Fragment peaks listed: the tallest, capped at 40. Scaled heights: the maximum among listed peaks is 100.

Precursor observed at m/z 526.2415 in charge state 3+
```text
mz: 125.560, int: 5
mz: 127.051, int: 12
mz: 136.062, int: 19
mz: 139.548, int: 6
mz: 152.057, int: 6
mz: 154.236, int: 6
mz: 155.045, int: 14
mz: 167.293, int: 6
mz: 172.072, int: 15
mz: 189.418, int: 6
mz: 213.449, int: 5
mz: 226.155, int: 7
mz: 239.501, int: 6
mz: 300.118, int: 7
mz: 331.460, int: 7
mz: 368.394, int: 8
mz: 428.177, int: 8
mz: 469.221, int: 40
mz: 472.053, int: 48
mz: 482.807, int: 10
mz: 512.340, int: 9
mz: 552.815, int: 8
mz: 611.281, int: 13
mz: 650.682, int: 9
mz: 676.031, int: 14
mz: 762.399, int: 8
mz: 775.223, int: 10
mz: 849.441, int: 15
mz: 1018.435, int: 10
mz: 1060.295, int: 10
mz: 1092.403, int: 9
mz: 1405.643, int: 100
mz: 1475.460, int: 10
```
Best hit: GNPSDQESSSESPKK
How sure: 0.90
Lower-ranked matches: none
Modified residues: none; Elemental formula: C62H101N19O29; Monoisotopic mass: 1575.7013 Da; Mass error: +0.9 ppm; Explained intensity: 47%; Backbone bonds with an ion: 4 of 14; From protein: Probable disease resistance protein At5g45510 (At5g45510, Q8VZC7); Residues: 443-457
Peak identities:
y13	1405.643
y13^3+	469.221
y8	849.441
b2	172.072
b2-17	155.045
y11^2+	611.281
y7	762.399
PSDQ internal	428.177
PSD internal	300.118

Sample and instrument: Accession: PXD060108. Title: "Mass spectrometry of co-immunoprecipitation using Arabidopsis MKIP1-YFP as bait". Taxonomy: Arabidopsis thaliana. The protease used was trypsin. The instrument in this experiment was Q Exactive. Fragments with a clear isotope pattern were recalculated as singly charged ions.